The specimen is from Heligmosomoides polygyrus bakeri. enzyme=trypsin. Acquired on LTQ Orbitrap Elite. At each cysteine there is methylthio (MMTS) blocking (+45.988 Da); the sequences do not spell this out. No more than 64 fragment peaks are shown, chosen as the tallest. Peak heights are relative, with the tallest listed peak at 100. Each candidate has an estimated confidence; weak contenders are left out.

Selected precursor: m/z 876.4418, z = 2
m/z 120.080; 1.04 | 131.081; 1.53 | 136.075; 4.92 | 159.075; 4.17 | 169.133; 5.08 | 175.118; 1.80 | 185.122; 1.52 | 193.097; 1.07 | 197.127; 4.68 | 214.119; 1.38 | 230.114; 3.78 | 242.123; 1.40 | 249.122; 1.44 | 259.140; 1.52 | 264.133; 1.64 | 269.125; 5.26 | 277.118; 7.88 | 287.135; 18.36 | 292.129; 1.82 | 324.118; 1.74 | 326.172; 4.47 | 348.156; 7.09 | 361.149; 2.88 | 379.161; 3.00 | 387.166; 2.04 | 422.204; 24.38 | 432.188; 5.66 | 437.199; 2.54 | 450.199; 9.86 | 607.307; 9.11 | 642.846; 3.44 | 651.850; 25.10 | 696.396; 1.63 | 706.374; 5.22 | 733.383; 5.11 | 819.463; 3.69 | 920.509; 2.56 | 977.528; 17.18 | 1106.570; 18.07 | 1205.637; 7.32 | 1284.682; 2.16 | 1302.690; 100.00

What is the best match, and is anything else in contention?
SAAGYPVEGTLVGLLCR (confidence 0.99)

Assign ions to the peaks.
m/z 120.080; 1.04 [?] | 131.081; 1.53 [a2+] | 136.075; 4.92 [imm(Y)] | 159.075; 4.17 [b2+] | 169.133; 5.08 [internal PV-CO] | 175.118; 1.80 [y1+] | 185.122; 1.52 [?] | 193.097; 1.07 [?] | 197.127; 4.68 [internal PV] | 214.119; 1.38 [?] | 230.114; 3.78 [b3+] | 242.123; 1.40 [?] | 249.122; 1.44 [?] | 259.140; 1.52 [a4+] | 264.133; 1.64 [?] | 269.125; 5.26 [b4-H2O+] | 277.118; 7.88 [?] | 287.135; 18.36 [b4+] | 292.129; 1.82 [internal AGY] | 324.118; 1.74 [y2+] | 326.172; 4.47 [internal PVE] | 348.156; 7.09 [?] | 361.149; 2.88 [?] | 379.161; 3.00 [?] | 387.166; 2.04 [?] | 422.204; 24.38 [a5+] | 432.188; 5.66 [b5-H2O+] | 437.199; 2.54 [y3+] | 450.199; 9.86 [b5+] | 607.307; 9.11 [y5+] | 642.846; 3.44 [y12-H2O++] | 651.850; 25.10 [y12++] | 696.396; 1.63 [?] | 706.374; 5.22 [y6+] | 733.383; 5.11 [y13++] | 819.463; 3.69 [y7+] | 920.509; 2.56 [y8+] | 977.528; 17.18 [y9+] | 1106.570; 18.07 [y10+] | 1205.637; 7.32 [y11+] | 1284.682; 2.16 [y12-H2O+] | 1302.690; 100.00 [y12+]

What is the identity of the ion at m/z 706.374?
mz=706.374; ion=y6+; description=the last 6 residues (VGLLCR), charge 1+

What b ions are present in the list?
b2, b3, b4 and b5.

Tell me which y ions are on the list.
y1, y2, y3, y5, y6, y7, y8, y9, y10, y11, y12 and y13.